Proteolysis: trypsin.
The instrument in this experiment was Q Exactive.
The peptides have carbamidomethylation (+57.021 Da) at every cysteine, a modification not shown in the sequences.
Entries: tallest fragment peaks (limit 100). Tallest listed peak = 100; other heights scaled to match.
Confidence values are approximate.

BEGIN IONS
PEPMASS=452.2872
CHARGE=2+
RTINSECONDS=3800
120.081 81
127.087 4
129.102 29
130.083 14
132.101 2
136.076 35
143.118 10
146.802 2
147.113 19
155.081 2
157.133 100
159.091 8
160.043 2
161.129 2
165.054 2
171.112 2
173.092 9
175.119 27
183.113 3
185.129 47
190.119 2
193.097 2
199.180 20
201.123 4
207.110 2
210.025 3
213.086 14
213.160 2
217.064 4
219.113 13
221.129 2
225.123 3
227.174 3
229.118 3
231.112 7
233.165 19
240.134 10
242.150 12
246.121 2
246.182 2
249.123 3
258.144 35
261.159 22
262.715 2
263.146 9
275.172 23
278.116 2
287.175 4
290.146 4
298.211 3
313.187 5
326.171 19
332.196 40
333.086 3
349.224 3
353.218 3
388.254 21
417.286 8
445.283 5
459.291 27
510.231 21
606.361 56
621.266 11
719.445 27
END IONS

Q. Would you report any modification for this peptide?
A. No.

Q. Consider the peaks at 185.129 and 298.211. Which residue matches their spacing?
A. The gap comes to 113.082. The residue that fits is leucine or isoleucine (L/I), residue mass 113.084.

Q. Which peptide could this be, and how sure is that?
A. AILAFLQK (prob. 0.85); or AILFALQK (prob. 0.10)
Two adjacent residues could be the other way round.

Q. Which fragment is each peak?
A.
120.08 imm. F
129.10 y1-H2O
147.11 y1
157.13 a2
185.13 b2
199.18 int. IL-CO
219.11 int. AF
227.17 int. IL
233.17 int. FL-CO
242.15 int. LQ
258.14 y2-NH3
261.16 int. FL
275.17 y2
298.21 b3
332.20 int. LAF
388.25 y3
445.28 int. ILAF
606.36 y5
719.45 y6

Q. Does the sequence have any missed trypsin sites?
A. None were missed.

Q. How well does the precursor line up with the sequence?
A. By calculation the m/z is 452.2867, which means an error of +1.0 ppm.

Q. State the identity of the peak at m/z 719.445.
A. The peak at m/z 719.445 is y6: the last 6 residues (LAFLQK), charge 1+.